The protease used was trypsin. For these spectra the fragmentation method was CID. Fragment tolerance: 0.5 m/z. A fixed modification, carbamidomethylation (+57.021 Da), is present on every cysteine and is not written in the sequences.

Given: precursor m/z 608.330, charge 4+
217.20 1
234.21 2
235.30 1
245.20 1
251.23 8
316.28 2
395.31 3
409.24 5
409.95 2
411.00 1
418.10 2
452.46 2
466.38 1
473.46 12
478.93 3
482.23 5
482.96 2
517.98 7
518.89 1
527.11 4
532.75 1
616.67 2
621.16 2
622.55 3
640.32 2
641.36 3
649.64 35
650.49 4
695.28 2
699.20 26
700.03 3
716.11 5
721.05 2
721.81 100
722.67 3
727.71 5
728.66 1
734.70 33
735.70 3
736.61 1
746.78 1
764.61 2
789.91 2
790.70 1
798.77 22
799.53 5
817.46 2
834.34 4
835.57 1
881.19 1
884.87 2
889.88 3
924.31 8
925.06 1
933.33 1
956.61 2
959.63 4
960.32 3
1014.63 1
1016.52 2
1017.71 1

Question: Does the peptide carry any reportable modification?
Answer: No, none.

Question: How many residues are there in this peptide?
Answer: 22 residues.

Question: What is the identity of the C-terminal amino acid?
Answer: Lysine (K)

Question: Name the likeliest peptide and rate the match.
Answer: LHPFAPTAQAVGLIEMIHDLEK
Probability: 99%

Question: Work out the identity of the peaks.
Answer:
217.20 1 ?
234.21 2 ?
235.30 1 ?
245.20 1 ?
251.23 8 b2
316.28 2 ?
395.31 3 ?
409.24 5 ?
409.95 2 ?
411.00 1 ?
418.10 2 ?
452.46 2 ?
466.38 1 ?
473.46 12 b9-H2O++
478.93 3 ?
482.23 5 b9++
482.96 2 ?
517.98 7 b10++
518.89 1 ?
527.11 4 ?
532.75 1 ?
616.67 2 ?
621.16 2 ?
622.55 3 ?
640.32 2 ?
641.36 3 y5
649.64 35 y11++
650.49 4 ?
695.28 2 ?
699.20 26 y12++
700.03 3 ?
716.11 5 ?
721.05 2 ?
721.81 100 ?
722.67 3 ?
727.71 5 ?
728.66 1 ?
734.70 33 y13++
735.70 3 ?
736.61 1 ?
746.78 1 ?
764.61 2 ?
789.91 2 ?
790.70 1 ?
798.77 22 y14++
799.53 5 ?
817.46 2 b8-H2O
834.34 4 ?
835.57 1 ?
881.19 1 ?
884.87 2 ?
889.88 3 ?
924.31 8 ?
925.06 1 ?
933.33 1 ?
956.61 2 ?
959.63 4 y18-H2O++
960.32 3 ?
1014.63 1 ?
1016.52 2 ?
1017.71 1 ?

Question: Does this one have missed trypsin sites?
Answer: There are none.

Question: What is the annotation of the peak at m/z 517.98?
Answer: The m/z 517.98 peak is b10++, meaning the first 10 residues (LHPFAPTAQA), charge 2+.